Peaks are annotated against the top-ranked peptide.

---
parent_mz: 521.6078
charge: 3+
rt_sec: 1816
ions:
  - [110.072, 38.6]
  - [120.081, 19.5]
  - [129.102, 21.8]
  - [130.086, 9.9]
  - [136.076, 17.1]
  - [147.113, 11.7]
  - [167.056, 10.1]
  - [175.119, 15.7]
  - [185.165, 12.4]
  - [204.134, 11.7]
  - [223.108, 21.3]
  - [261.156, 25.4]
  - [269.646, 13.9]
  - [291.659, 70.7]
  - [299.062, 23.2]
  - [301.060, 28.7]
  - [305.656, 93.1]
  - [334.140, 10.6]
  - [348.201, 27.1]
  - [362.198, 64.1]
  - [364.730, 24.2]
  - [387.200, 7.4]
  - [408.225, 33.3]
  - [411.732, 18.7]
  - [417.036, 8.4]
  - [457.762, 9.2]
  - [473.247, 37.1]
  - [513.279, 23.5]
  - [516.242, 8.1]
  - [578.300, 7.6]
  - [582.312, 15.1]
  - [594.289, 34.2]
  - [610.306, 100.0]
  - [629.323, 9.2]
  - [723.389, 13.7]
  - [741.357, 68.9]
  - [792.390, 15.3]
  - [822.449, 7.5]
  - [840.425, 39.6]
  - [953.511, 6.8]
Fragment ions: 147.113 -> y1; 204.134 -> y2; 261.156 -> y3; 408.225 -> y4; 594.289 -> y6; 741.357 -> y7; 840.425 -> y8; 953.511 -> y9; 473.247 -> b4; 610.306 -> b5; 305.656 -> b5²⁺; 723.389 -> b6; 362.198 -> b6²⁺; 411.732 -> b7²⁺; 578.300 -> b10²⁺; 129.102 -> y1-H2O; 130.086 -> y1-NH3; 582.312 -> a5; 334.140 -> internal-FGE; 110.072 -> H immonium; 120.081 -> F immonium
Best hit: TRSQHLVFGEFGGK
Estimated probability: 0.99
PTMs: none
Formula: C70H107N21O20
Monoisotopic mass: 1561.8001 Da
Backbone bonds with an ion: 9 of 13
Protein match: Phosphoserine aminotransferase (serC, Q0RUF0)
Residues: 96-109
Precursor neutral mass: 1561.802 Da
Order taken from the database: T1-Q4, G9-E10

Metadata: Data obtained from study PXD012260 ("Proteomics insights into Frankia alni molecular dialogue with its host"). Organism: Frankia alni ACN14a. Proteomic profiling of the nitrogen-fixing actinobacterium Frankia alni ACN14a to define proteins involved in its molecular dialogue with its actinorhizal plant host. Recorded for this sample: strain: ACN14a. Cleavage enzyme: trypsin. Acquisition instrument: Q Exactive.